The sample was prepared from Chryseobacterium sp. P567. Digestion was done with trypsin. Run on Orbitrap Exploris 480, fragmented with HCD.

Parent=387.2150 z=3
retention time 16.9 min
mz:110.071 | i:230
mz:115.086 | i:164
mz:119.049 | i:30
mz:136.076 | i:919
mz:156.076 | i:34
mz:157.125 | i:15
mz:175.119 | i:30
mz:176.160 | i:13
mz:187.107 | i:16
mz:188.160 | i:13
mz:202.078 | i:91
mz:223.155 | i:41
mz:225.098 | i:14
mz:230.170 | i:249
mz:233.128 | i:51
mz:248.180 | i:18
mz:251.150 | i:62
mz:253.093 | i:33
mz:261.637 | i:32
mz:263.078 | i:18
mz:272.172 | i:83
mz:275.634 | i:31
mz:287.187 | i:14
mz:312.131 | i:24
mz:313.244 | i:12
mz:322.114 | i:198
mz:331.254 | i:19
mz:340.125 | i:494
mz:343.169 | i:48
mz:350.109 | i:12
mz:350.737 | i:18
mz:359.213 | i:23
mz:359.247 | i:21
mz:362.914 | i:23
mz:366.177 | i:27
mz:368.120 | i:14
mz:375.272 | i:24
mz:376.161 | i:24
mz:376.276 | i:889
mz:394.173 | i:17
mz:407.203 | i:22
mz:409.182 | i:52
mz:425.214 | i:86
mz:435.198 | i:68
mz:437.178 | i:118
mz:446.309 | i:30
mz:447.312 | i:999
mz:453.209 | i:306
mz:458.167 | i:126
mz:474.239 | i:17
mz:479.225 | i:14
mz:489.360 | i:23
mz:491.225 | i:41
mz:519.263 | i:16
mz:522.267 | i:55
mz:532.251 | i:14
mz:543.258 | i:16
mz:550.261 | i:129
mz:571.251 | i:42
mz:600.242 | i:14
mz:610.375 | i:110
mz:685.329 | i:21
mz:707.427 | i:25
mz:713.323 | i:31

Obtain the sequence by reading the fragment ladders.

The neutral mass calculated from the precursor m/z 387.2150 and charge 3+ is 1158.623 Da.

Start at 19.018 (water plus a proton) and follow the y series from the C-terminus:
y1 376.276: +357.258 = K(+229.16)
y2 447.312: +71.036 = A
y3 610.375: +163.063 = Y
y4 707.427: +97.052 = P
Subtracting the last y ion from MH+: 452.20 = an unread stretch

The b-ion series, read from the N-terminus, with a start of 1.007 (one proton):
b(n) 340.125: +339.118 = an unread stretch
b(n) 453.209: +113.084 = L/I
b(n) 550.261: +97.052 = P
b(n) 713.323: +163.062 = Y
The last b ion falls 428.30 short of MH+ minus water, which corresponds to a gap consistent with A + K(+229.16)

Sequence with mass gaps: [gap 339.118]LPYAK(+229.16). Mass does not tell L from I, so L stands for either.

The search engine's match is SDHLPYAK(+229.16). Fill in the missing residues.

SDH accounts for the 339.118 gap (calc. 339.118).
Peptide mass: 1158.624 Da (calculated).

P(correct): 0.98
Fragment ions:
447.312 → y2
136.076 → imm Y
376.276 → y1
340.125 → b3
453.209 → b4
230.170 → tag ion
110.071 → imm H
322.114 → b3-H2O
550.261 → b5
610.375 → y3
425.214 → a4
435.198 → b4-H2O
251.150 → internal HL
522.267 → a5
223.155 → internal HL-CO
253.093 → internal DH
275.634 → b5^2
713.323 → b6
366.177 → internal DHL
707.427 → y4
312.131 → a3
685.329 → a6
359.247 → y1-NH3
532.251 → b5-H2O
225.098 → internal DH-CO